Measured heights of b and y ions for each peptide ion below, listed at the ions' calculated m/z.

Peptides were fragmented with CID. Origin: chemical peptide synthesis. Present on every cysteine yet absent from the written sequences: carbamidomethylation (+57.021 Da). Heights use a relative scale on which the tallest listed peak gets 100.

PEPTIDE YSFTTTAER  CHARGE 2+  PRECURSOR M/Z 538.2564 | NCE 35
825.410 <100.0> y7+,
678.342 <67.0> y6+,
577.294 <53.0> y5+,
476.246 <36.0> y4+,
251.103 <34.0> b2+,
413.209 <23.0> y7++,
499.219 <19.0> b4+,
375.199 <16.0> y3+,
912.442 <14.0> y8+,
304.162 <7.0> y2+,
398.171 <5.0> b3+,
600.266 <5.0> b5+,
175.119 <4.0> y1+,
701.314 <2.0> b6+,
772.351 <2.0> b7+,
901.394 <2.0> b8+

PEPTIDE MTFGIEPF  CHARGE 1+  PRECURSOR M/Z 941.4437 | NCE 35
679.312 <100.0> b6+,
709.356 <19.0> y6+,
550.269 <10.0> b5+,
392.182 <8.0> y3+,
776.365 <4.0> b7+,
437.185 <3.0> b4+,
505.266 <2.0> y4+,
562.287 <1.0> y5+,
810.403 <1.0> y7+

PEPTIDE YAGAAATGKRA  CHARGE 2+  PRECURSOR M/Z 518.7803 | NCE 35
401.730 <100.0> y9++,
674.394 <79.0> y7+,
603.357 <71.0> y6+,
532.320 <48.0> y5+,
802.453 <43.0> y9+,
437.249 <36.0> y10++,
431.272 <28.0> y4+,
474.257 <26.0> b10++,
292.129 <18.0> b3+,
434.203 <18.0> b5+,
235.108 <16.0> b2+,
363.166 <15.0> b4+,
505.241 <12.0> b6+,
745.432 <10.0> y8+,
373.219 <9.0> y8++,
246.156 <7.0> y2+,
337.701 <7.0> y7++,
374.251 <5.0> y3+,
873.490 <5.0> y10+,
606.288 <4.0> b7+,
791.405 <4.0> b9+,
302.182 <3.0> y6++,
396.206 <2.0> b9++

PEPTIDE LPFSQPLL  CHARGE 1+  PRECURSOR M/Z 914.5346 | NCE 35
573.303 <100.0> b5+,
783.440 <29.0> b7+,
342.239 <13.0> y3+,
801.451 <13.0> y7+,
358.213 <6.0> b3+,
670.356 <5.0> b6+,
445.245 <4.0> b4+,
470.297 <3.0> y4+,
557.329 <2.0> y5+,
704.398 <2.0> y6+

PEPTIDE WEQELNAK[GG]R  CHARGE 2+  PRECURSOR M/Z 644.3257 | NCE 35
602.337 <100.0> y4+,
972.522 <89.0> y7+,
715.421 <73.0> y5+,
844.464 <64.0> y6+,
488.294 <42.0> y3+,
316.129 <35.0> b2+,
417.257 <27.0> y2+,
486.765 <25.0> y7++,
573.230 <23.0> b4+,
1113.532 <20.0> b8+,
444.188 <19.0> b3+,
686.314 <19.0> b5+,
1101.565 <9.0> y8+,
800.357 <8.0> b6+,
551.286 <7.0> y8++,
557.270 <7.0> b8++,
871.394 <7.0> b7+,
358.214 <2.0> y5++,
422.735 <1.0> y6++

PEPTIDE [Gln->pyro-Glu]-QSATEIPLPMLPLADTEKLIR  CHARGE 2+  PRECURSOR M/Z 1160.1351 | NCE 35
853.997 <100.0> y15++,
1496.850 <86.0> y13+,
748.929 <80.0> y13++,
759.472 <64.0> y6+,
1706.987 <60.0> y15+,
500.199 <31.0> b5+,
910.539 <29.0> y16++,
1268.757 <22.0> y11+,
613.283 <20.0> b6+,
529.382 <16.0> y4+,
1025.584 <16.0> y18++,
874.499 <15.0> y7+,
945.536 <13.0> y8+,
578.340 <12.0> y10++,
634.882 <10.0> y11++,
371.156 <7.0> b4+,
710.336 <7.0> b7+,
823.420 <7.0> b8+,
805.471 <6.0> y14++,
1058.620 <6.0> y9+,
1399.798 <5.0> y12+,
1609.935 <5.0> y14+,
658.425 <4.0> y5+,
975.061 <4.0> y17++,
1104.619 <4.0> y20++,
401.287 <3.0> y3+,
920.472 <3.0> b9+,
1016.537 <3.0> b19++,
1051.513 <3.0> b10+,
1061.103 <3.0> y19++,
700.403 <2.0> y12++,
1155.673 <2.0> y10+,
1790.888 <2.0> b17+,
959.995 <1.0> b18++,
1073.079 <1.0> b20++,
1820.071 <1.0> y16+

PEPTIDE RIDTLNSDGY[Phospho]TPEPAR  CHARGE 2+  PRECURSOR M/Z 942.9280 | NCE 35
915.453 <100.0> b8+,
970.403 <87.0> y8+,
343.209 <37.0> y3+,
385.219 <32.0> b3+,
1542.647 <27.0> b13+,
1500.637 <21.0> y13+,
569.304 <19.0> y5+,
713.394 <12.0> b6+,
670.352 <11.0> y6+,
972.474 <8.0> b9+,
1172.462 <8.0> y10+,
599.351 <7.0> b5+,
1215.504 <7.0> b10+,
1286.505 <6.0> y11+,
800.426 <5.0> b7+,
1085.430 <5.0> y9+,
1316.552 <5.0> b11+,
486.267 <4.0> b4+,
913.382 <4.0> y7+,
1399.589 <4.0> y12+,
1615.664 <4.0> y14+,
1710.737 <3.0> b15+,
1728.748 <2.0> y15+,
270.192 <1.0> b2+

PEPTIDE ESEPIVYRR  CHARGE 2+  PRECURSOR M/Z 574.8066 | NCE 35
402.248 <100.0> y6++,
510.285 <57.0> y8++,
974.494 <7.0> b8+,
175.119 <5.0> y1+,
494.283 <5.0> y3+,
466.769 <4.0> y7++,
593.352 <4.0> y4+,
803.489 <4.0> y6+,
297.180 <2.0> y4++,
706.436 <2.0> y5+,
353.722 <1.0> y5++

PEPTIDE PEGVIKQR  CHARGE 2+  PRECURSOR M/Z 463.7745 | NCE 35
700.446 <100.0> y6+,
544.357 <72.0> y4+,
350.727 <69.0> y6++,
431.272 <38.0> y3+,
227.103 <34.0> b2+,
383.193 <32.0> b4+,
415.248 <31.0> y7++,
303.178 <28.0> y2+,
175.119 <19.0> y1+,
829.489 <16.0> y7+,
284.124 <15.0> b3+,
496.277 <10.0> b5+,
643.425 <10.0> y5+,
624.372 <7.0> b6+,
272.682 <4.0> y4++,
752.430 <4.0> b7+